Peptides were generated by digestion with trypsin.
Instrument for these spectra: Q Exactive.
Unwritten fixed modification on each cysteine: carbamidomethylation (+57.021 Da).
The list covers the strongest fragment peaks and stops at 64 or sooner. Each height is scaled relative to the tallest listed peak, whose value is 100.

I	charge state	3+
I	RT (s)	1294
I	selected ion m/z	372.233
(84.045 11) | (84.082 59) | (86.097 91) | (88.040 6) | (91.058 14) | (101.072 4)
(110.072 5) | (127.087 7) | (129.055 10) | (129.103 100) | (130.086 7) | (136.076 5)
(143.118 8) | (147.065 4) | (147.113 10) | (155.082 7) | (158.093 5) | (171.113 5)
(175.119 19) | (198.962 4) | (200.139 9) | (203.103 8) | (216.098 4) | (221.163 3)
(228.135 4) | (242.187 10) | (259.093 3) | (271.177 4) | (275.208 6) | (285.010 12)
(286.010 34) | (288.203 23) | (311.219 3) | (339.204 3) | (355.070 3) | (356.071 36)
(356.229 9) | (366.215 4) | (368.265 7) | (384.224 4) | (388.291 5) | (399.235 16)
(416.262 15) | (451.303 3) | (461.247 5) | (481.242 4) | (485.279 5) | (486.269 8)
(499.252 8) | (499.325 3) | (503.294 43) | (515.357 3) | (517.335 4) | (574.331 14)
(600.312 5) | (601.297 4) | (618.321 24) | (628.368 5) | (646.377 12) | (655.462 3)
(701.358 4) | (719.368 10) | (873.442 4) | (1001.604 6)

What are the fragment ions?
84.045 [Imm-E-18]; 84.082 [Imm-K-17]; 86.097 [Imm-L/I]; 129.103 [y1-18]; 130.086 [y1-17]; 147.113 [y1]; 242.187 [b2]; 275.208 [y2]; 339.204 [b3-17]; 356.229 [b3]; 388.291 [y3]; 451.303 [b4-18]; 499.325 [y4-18]; 517.335 [y4]; 628.368 [y5-18]; 646.377 [y5]; 1001.604 [y8]

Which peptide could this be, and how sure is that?
LKNIEELKK (confident)
Looks chimeric with: LKGPTDSQIR (3+, m/z 372.21): 175.119 [y1]; 288.203 [y2]; 416.262 [y3]; 503.294 [y4]; 618.321 [y5]; 719.368 [y6]; 873.442 [y8]